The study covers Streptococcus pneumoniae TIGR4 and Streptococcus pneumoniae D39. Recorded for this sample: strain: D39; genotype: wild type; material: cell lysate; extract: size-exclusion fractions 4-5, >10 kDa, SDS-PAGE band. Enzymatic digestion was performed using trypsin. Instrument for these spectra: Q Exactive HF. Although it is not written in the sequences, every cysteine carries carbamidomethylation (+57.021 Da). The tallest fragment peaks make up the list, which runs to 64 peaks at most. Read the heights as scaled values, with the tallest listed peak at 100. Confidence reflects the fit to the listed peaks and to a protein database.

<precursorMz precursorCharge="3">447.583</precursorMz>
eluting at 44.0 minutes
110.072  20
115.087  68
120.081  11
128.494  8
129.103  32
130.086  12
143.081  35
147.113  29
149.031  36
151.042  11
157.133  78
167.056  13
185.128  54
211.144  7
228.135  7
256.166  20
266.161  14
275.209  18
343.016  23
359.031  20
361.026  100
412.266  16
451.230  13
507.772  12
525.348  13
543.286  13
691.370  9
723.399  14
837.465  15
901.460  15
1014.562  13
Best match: AALALNM(+15.99)DIHKK
Assignment confidence: about even, 50%
Could also be: AALALNM(+15.99)DLHKK, about even, 50%
Observed mass: 1339.727 Da
Assignments (top candidate): y1 +K at 147.113, y2 +K at 275.209, y3 +H at 412.266, y4 +I at 525.348, y7 +NM(+15.99)D at 901.460, y7(2+) at 451.230, y8(2+) +L at 507.772, y9(2+) +A at 543.286, b2 +AA at 143.081, b3 +L at 256.166, y1-18 at 129.103, y1-17 at 130.086, a2 at 115.087, immonium H at 110.072